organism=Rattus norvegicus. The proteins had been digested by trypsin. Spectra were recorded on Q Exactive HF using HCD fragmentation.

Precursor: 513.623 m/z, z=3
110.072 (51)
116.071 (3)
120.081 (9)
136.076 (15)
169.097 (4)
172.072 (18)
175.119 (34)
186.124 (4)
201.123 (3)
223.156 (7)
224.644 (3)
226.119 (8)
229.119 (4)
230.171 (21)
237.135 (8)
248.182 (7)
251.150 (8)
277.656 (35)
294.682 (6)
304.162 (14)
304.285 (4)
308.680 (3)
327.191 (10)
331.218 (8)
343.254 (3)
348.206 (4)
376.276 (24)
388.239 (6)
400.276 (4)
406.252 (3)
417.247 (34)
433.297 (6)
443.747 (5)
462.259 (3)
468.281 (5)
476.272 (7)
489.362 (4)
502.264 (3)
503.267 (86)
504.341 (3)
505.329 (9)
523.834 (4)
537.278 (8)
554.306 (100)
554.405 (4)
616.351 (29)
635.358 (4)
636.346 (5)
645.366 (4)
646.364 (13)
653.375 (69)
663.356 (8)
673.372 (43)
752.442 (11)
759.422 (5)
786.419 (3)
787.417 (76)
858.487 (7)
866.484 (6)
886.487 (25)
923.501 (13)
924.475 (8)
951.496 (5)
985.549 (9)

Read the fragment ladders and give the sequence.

With a charge of 3+, the precursor at m/z 513.623 amounts to 1537.847 Da as a neutral molecule.

y ladder, read from the C-terminal end, beginning with water plus a proton (19.018):
y1 175.119: +156.101 = R
y2 304.162: +129.043 = E
y3 417.247: +113.085 = L/I
y4 554.306: +137.059 = H
y5 653.375: +99.069 = V
y6 752.442: +99.067 = V
y7 866.484: +114.042 = N
y8 923.501: +57.017 = G
The last y ion falls 615.35 short of MH+, which corresponds to an unread stretch

b ladder (N-terminus first), start = proton (1.007):
b1 331.218: +330.211 = T with the terminal +229.16
b2 388.239: +57.021 = G
b3 503.267: +115.028 = tentatively D
b4 616.351: +113.084 = L/I
b5 673.372: +57.021 = G
b6 787.417: +114.045 = N
b7 886.487: +99.070 = V
b8 985.549: +99.062 = V

Sequence with mass gaps: (tmt)-TG(115.028 Da)LGNVVHLER. L is written for L/I.

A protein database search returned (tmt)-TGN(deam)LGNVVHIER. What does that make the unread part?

N(deam) weighs 115.027, for the gap of 115.028.
The peptide's calculated mass is 1537.842 Da.

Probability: 0.99
Fragment assignments: 554.306 is y4; 503.267 is b3; 787.417 is b6; 653.375 is y5; 110.072 is imm. H; 673.372 is b5; 277.656 is y4++; 175.119 is y1; 417.247 is y3; 616.351 is b4; 886.487 is b7; 230.171 is tag ion; 172.072 is internal-GN; 304.162 is y2; 923.501 is y8; 752.442 is y6; 327.191 is y5++; 985.549 is b8; 237.135 is internal-VH; 251.150 is internal-HI; 331.218 is b1; 537.278 is y4-NH3; 223.156 is internal-HI-CO; 858.487 is a7; 866.484 is y7; 388.239 is b2; 759.422 is a6; 636.346 is y5-NH3; 229.119 is internal-N(deam)L; 635.358 is y5-H2O; 462.259 is y8++; 201.123 is internal-N(deam)L-CO